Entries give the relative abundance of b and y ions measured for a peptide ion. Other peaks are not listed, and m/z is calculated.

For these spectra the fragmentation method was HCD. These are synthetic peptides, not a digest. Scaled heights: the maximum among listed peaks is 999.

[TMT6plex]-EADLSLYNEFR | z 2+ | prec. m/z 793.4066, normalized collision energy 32
175.12	390	y1
322.19	819	y2
359.21	400	b1
430.25	160	b2
451.23	50	y3
545.28	999	b3
565.27	60	y4
658.36	220	b4
728.34	100	y5
745.39	420	b5
841.42	90	y6
858.48	480	b6
928.45	180	y7
1021.54	230	b7
1041.54	709	y8
1135.58	140	b8
1156.56	140	y9
1227.60	300	y10
1264.63	290	b9
1411.69	110	b10

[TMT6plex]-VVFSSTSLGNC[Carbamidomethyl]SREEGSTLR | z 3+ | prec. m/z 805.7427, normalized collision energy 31
175.12	579	y1
288.20	70	y2
329.24	490	b1
428.31	310	b2
517.76	50	y9++
533.30	300	y5
575.38	170	b3
662.35	160	y6
749.44	130	b5
791.39	759	y7
812.92	70	b13++
833.89	60	y15++
850.49	110	b6
877.44	160	b14++
920.93	230	y17++
937.52	180	b7
941.96	330	b15++
970.47	50	b16++
994.46	470	y18++
1013.99	90	b17++
1043.99	999	y19++
1064.51	270	b18++
1121.05	380	b19++
1381.70	50	b11

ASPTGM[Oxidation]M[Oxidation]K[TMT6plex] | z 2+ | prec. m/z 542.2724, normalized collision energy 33
159.08	20	b2
256.13	10	b3
357.18	20	b4
364.19	30	y4++
376.28	70	y1
414.71	70	y5++
463.24	999	y6++
506.75	70	y7++
523.31	80	y2
670.35	30	y3
727.37	120	y4
828.42	50	y5
925.47	20	y6

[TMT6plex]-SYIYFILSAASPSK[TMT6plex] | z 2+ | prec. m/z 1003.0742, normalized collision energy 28
317.20	120	b1
376.28	290	y1
463.31	40	y2
480.27	190	b2
560.36	999	y3
593.35	519	b3
647.39	739	y4
718.43	619	y5
756.41	450	b4
789.47	410	y6
876.50	709	y7
903.48	420	b5
989.58	669	y8
1016.57	619	b6
1102.67	230	y9
1129.65	480	b7
1216.68	150	b8
1249.74	160	y10
1287.72	70	b9
1358.76	200	b10
1412.80	160	y11
1445.79	190	b11
1525.88	20	y12

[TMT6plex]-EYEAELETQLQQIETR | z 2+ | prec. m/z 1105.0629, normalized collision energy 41
175.12	320	y1
276.17	519	y2
359.21	999	b1
405.21	70	y3
518.29	140	y4
522.28	370	b2
623.33	190	y10++
646.35	50	y5
651.32	679	b3
722.36	350	b4
774.41	60	y6
851.40	919	b5
887.49	60	y7
964.48	330	b6
1015.55	70	y8
1093.53	430	b7
1116.60	250	y9
1194.57	80	b8
1245.64	80	y10
1322.63	70	b9
1358.73	190	y11
1487.77	80	y12
1558.81	160	y13
1850.91	70	y15

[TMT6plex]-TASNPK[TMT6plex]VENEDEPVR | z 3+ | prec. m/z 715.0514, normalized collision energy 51
175.12	999	y1
274.19	50	y2
308.16	20	y5++
331.22	450	b1
371.24	839	y3
402.26	330	b2
489.29	310	b3
500.28	490	y4
529.32	170	b6++
578.86	20	b7++
603.33	370	b4
615.31	70	y5
643.38	30	b8++
700.38	50	b5
744.35	20	y6
822.44	20	b11++
858.40	50	y7
987.44	30	y8
1086.51	20	y9

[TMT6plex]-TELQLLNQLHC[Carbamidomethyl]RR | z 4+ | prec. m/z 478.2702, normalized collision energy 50
175.12	290	y1
314.66	20	y4++
331.22	410	y2
371.20	20	y5++
435.23	10	y6++
460.26	999	b2
492.25	20	y7++
548.79	30	y8++
573.34	230	b3
605.34	10	y9++
628.31	10	y4
701.40	90	b4

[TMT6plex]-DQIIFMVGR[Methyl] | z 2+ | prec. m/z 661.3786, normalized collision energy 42
189.13	789	y1
246.16	120	y2
345.20	779	b1
473.26	959	b2
476.26	140	y4
586.34	999	b3
623.33	230	y5
699.42	849	b4
736.42	240	y6
846.49	629	b5
849.50	140	y7
977.56	539	y8
1076.60	30	b7

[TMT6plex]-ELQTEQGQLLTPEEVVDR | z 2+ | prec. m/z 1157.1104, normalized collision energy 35
175.12	999	y1
290.15	90	y2
359.21	949	b1
389.21	110	y3
472.30	589	b2
488.28	310	y4
600.36	719	b3
617.33	260	y5
701.40	320	b4
746.37	30	y6
830.45	519	b5
843.42	829	y7
944.47	360	y8
958.50	350	b6
1015.53	200	b7
1057.55	280	y9
1143.58	480	b8
1170.64	220	y10
1256.67	370	b9
1298.70	70	y11
1355.72	320	y12
1369.75	270	b10
1470.80	220	b11
1483.78	170	y13
1612.82	150	y14
1713.87	210	y15
1825.94	70	b14
1841.92	80	y16
1925.01	10	b15
1955.01	90	y17

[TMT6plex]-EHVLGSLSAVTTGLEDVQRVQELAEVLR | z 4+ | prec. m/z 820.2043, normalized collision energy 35
175.12	160	y1
298.17	190	b3++
354.72	110	b4++
383.23	220	b5++
387.27	90	y3
426.74	320	b6++
483.28	130	b7++
496.27	280	b2
526.80	160	b8++
562.32	150	b9++
595.34	250	b3
611.85	40	b10++
662.38	50	b11++
670.89	80	y11++
700.44	40	y6
708.42	140	b4
720.42	330	y12++
765.45	90	b5
777.93	170	y13++
842.45	200	y14++
852.48	110	b6
899.00	190	y15++
927.51	689	y16++
965.56	90	b7
969.52	40	b17++
978.03	509	y17++
1028.56	999	y18++
1052.59	60	b8
1056.60	80	y9
1078.09	470	y19++
1113.61	280	y20++
1123.63	80	b9
1157.12	400	y21++

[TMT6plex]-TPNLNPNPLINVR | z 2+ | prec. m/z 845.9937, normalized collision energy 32
175.12	182	y1
331.22	999	b1
388.23	91	y3
542.31	91	b3
655.40	136	b4
680.89	136	y12++
711.45	136	y6
769.44	363	b5
922.55	454	y8
980.54	182	b7
1036.59	182	y9
1149.67	45	y10
1360.77	726	y12